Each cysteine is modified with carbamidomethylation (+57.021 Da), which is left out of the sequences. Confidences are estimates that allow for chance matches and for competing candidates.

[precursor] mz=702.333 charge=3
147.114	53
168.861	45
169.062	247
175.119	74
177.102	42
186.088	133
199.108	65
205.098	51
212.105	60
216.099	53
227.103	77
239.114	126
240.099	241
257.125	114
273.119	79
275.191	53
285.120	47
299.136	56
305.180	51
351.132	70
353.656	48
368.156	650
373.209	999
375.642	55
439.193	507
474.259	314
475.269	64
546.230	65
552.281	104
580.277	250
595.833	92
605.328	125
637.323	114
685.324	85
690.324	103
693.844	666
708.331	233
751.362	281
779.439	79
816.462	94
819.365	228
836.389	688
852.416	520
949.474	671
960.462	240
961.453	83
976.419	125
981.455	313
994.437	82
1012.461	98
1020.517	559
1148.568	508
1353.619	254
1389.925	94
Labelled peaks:
147.11,y1 +K
373.21,y3 +PE
474.26,y4 +T
637.32,y5 +Y
751.36,y6 +N
852.42,y7 +T
981.46,y8 +E
1353.62,y12
960.46,y17 2+
186.09,b2 +AN
273.12,b3 +S
169.06,b2-NH3
994.44,b10-NH3
Call: ANSQTIHDGSIETNYTPEK, probability 99%
Elemental formula: C88H137N25O35 | Intensity explained: 33% | Source protein: Malate:quinone oxidoreductase (mqo, O24913) | Species: Helicobacter pylori | Stretches of unproven order: A1-N2, Q4-H7, D8-I11, P17-E18
Further peaks fit a co-eluting peptide: QQQALQQEFER, charge 2, m/z 702.85; its peaks: y1 175.12, b2 257.13, y4 580.28, y5 708.33, y6 836.39, y7 949.47, y8 1020.52, y9 1148.57

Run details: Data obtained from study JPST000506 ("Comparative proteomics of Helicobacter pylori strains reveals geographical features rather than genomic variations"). Recorded for this sample: organism: Helicobacter pylori. Digested with trypsin.